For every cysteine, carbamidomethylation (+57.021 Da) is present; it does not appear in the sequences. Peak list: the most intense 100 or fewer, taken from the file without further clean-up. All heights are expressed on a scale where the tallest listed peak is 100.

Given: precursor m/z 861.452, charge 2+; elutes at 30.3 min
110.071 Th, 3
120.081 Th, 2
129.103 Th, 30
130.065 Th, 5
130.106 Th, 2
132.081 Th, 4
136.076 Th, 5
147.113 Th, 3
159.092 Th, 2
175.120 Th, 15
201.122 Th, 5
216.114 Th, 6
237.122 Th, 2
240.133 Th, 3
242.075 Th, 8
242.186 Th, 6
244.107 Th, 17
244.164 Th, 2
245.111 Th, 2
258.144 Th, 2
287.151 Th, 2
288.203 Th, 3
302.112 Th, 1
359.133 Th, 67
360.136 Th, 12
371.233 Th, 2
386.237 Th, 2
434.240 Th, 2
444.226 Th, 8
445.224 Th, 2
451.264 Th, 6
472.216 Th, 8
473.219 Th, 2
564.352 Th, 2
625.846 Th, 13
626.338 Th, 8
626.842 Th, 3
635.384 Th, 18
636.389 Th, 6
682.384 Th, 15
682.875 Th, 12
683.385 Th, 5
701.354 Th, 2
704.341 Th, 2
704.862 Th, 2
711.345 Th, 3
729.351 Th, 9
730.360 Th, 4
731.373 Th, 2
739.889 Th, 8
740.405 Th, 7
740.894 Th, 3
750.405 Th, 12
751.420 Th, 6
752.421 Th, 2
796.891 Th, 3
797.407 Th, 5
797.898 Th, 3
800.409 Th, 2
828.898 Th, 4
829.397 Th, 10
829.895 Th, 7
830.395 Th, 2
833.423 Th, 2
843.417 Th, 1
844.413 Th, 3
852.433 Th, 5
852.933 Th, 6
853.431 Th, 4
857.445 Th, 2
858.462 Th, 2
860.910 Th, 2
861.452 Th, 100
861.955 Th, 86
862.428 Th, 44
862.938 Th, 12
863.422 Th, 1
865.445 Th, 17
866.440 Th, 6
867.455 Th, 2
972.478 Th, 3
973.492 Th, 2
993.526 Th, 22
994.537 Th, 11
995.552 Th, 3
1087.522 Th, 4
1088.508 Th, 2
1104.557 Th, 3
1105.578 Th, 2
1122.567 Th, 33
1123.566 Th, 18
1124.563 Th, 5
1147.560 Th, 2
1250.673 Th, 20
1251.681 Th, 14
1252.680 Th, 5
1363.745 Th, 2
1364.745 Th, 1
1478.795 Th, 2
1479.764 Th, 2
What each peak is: y1+ at 175.120, y2+ at 288.203, y3+ at 451.264, y4+ at 564.352, y5+ at 635.384, y6+ at 750.405, y7+ at 865.445, y8+ at 993.526, y9+ at 1122.567, y10+ at 1250.673, y10++ at 625.846, y11+ at 1363.745, y11++ at 682.384, y12+ at 1478.795, y12++ at 739.889, b2+ at 244.107, b3+ at 359.133, b4+ at 472.216, b6+ at 729.351, b7+ at 857.445, b8+ at 972.478, b9+ at 1087.522, y3-NH3+ at 434.240, y9-H2O+ at 1104.557, y12-NH3++ at 731.373, b6-H2O+ at 711.345, a2+ at 216.114, a6+ at 701.354, p-H2O++ at 852.433, p-NH3++ at 852.933, internal-KE-H2O at 240.133, internal-IK at 242.186, internal-KE at 258.144, internal-WD at 302.112, internal-KEK at 386.237, imm. Y at 136.076, imm. W at 159.092, b2+ isotope at 245.111, b3+ isotope at 360.136, b4+ isotope at 473.219, y5+ isotope at 636.389, b6+ isotope at 730.360, p-NH3++ isotope at 853.431, y8+ isotope at 994.537, y9+ isotope at 1123.566, y9+ 2nd isotope at 1124.563, y10+ isotope at 1251.681, y10+ 2nd isotope at 1252.680, y11+ isotope at 1364.745
Putative IDs:
* GWDIKEKDDALYLR [99%]
Modified residues: none | Calculated monoisotopic mass: 1720.8784 Da | Matched intensity: 50% | Bonds covered: 12 of 13 | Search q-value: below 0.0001 | Precursor neutral mass: 1720.889 Da | Order not fixed by the main ion series: G1-W2

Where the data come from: The biological source of the sample is Arabidopsis thaliana. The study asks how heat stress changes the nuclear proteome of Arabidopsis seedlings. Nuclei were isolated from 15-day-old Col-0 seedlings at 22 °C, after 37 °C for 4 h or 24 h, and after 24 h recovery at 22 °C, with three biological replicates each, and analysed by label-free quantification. Sample conditions: strain: Col-0; material: seedling nuclei; time: 15-day-old seedlings; medium: MS medium with 1% sucrose; extract: nuclear protein extract. Protease: trypsin. The peptides were measured on Q Exactive Plus.